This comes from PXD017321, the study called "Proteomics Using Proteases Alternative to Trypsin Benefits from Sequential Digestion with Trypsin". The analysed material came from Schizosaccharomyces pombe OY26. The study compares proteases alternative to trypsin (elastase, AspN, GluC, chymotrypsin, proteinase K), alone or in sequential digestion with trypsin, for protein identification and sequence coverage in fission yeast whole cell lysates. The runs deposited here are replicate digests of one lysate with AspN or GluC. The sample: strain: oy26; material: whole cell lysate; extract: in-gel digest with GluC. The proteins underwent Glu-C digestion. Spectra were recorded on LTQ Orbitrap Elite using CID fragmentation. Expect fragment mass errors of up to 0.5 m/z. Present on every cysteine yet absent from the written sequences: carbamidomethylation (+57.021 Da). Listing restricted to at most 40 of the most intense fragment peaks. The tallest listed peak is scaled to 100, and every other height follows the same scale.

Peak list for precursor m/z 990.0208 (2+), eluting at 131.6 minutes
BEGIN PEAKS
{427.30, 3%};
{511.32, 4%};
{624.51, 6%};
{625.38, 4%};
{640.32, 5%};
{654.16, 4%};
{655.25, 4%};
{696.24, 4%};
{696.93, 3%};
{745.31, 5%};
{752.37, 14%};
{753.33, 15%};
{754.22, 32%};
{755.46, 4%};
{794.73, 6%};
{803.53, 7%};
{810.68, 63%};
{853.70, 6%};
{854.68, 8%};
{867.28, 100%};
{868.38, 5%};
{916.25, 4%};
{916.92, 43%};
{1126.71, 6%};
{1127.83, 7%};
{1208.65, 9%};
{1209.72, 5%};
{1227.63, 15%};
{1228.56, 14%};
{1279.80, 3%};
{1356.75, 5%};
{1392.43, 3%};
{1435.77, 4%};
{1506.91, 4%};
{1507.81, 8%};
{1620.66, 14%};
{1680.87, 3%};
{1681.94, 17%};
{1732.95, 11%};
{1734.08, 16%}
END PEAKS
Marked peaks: y10 at 1126.71, y11 at 1227.63, y15 at 1680.87, b6 at 511.32, b7 at 624.51, b8 at 752.37, b9 at 853.70, b15 at 1506.91, b17 at 1732.95, y16-H2O at 1734.08, y11 M+1 at 1228.56
Best candidate: GGIAPDLQTPQEALDLIVE 90%
Theoretical neutral mass: 1978.0259 Da | Intensity explained: 20% | Cleavages seen: 7 of 18 | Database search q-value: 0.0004 | Source protein: Enolase 1-1 (eno101, P40370) | Protein positions: 212-230 | Organism: Schizosaccharomyces pombe